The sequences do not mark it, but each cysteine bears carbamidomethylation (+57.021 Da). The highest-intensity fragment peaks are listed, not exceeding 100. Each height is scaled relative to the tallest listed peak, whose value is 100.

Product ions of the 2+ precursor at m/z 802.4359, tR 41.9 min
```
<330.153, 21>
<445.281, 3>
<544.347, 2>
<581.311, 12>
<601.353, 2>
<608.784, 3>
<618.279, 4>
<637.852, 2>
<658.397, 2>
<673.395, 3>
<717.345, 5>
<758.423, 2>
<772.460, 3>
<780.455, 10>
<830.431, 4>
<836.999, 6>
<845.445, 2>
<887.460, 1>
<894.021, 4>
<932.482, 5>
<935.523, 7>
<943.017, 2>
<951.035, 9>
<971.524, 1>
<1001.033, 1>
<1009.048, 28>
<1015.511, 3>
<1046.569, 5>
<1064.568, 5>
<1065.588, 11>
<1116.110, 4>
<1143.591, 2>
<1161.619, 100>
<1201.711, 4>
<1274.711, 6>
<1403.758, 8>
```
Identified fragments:
1161.62: y10
581.31: y10 2+
1403.76: y12
935.52: y8
1274.71: y11
717.35: int. PEYVEV
1064.57: y9
1046.57: y9-H2O
618.28: int. PEYVE
772.46: y7
445.28: y4
673.40: y6
1143.59: y10-H2O
544.35: y5
637.85: y11 2+
First choice: SIEIPEYVEVLGQK
Confidence in the match: 0.99
Modified residues: none
Monoisotopic mass: 1602.8505 Da
Intensity explained: 57%
Cleavages seen: 9 of 13
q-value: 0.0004
Precursor neutral mass: 1602.857 Da
Termini: one end was not made by the enzyme
Stretches of unproven order: S1-I2, L11-K14

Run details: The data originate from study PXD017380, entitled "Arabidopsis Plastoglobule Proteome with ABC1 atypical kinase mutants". Species sampled: Arabidopsis thaliana. Sample details: strain: Col-0; time: 2.5 weeks growth; medium: soil, 16 hour photoperiod. The proteins underwent trypsin digestion. Mass spectrometer: Q Exactive.